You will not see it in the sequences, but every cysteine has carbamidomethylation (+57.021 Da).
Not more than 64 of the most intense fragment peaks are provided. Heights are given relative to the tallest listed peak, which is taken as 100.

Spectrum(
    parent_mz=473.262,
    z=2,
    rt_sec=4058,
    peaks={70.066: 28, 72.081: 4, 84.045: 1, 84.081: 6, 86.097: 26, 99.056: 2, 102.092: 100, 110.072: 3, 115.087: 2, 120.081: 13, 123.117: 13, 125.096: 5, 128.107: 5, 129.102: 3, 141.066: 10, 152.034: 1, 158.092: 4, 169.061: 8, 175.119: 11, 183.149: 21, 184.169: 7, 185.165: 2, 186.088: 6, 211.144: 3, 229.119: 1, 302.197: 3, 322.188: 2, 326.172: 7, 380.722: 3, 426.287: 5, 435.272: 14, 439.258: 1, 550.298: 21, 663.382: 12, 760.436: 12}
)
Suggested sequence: ANPIDLFR
Confidence in the match: 50%
Also possible: ANPLDLFR (prob. 50%)
Ion assignments, assuming the first:
  70.066 immonium P
  86.097 immonium L/I
  550.298 y4
  183.149 int PI-28
  435.272 y3
  120.081 immonium F
  760.436 y6
  663.382 y5
  175.119 y1
  169.061 b2-17
  326.172 int PID
  186.088 b2
  158.092 a2
  380.722 y6^2
  211.144 int PI
  322.188 y2
  229.119 int ID
  439.258 int PIDL

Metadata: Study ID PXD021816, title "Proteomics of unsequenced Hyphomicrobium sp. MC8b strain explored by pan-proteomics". Organism of origin: Hyphomicrobium sp. MC8b. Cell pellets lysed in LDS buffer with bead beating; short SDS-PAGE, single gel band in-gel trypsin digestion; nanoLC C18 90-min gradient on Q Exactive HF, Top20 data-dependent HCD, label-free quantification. Sample conditions: strain: MC8b; material: cells; medium: mineral minimal medium; time: exponential phase; genome: PRJEB40967. Proteolysis: trypsin. Spectra from Q Exactive HF.